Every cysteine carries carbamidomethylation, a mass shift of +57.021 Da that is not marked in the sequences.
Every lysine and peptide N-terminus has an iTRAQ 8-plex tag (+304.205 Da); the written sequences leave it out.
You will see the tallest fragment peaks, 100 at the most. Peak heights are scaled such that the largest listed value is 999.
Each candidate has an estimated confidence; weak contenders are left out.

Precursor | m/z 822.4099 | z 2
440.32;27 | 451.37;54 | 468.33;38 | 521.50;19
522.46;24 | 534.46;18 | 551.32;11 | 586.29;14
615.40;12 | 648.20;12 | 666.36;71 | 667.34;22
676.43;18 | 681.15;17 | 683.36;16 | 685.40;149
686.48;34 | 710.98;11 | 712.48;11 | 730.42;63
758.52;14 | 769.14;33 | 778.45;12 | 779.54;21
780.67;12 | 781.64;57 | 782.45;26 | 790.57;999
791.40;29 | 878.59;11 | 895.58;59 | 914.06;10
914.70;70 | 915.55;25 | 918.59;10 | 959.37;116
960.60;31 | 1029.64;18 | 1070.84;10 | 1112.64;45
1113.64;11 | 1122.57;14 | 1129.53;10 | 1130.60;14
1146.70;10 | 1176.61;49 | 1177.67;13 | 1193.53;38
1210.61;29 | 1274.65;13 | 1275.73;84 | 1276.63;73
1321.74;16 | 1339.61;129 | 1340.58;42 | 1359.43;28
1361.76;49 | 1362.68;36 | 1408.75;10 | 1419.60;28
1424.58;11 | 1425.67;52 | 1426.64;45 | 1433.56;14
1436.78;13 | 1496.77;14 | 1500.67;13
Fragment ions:
451.37: y1
522.46: y2
685.40: y3
468.33: b1
730.42: b3
959.37: b5
1122.57: b6
1193.53: b7
440.32: a1
686.48: y3 isotope
Likeliest peptide: YM(+15.99)DNDYAK
Reliability: 0.99
Next best: none
Elemental formula: C58[13C]14H110N16[15N]2O23S; Calculated mass: 1642.8122 Da; Bond coverage: 5 of 7; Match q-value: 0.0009; Protein match: Gamma-soluble NSF attachment protein (Napg, A6IXL2); Location: 261-268; Residues whose order the peaks leave open: M2-D3, N4-D5

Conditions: Derived from Rattus rattus. Sample conditions: material: INS-1E insulinoma cells; strain: INS-1E. Enzymatic digestion was performed using trypsin. Acquisition: CID on LTQ Orbitrap Velos. The fragment scans are low resolution (about ±0.5 m/z).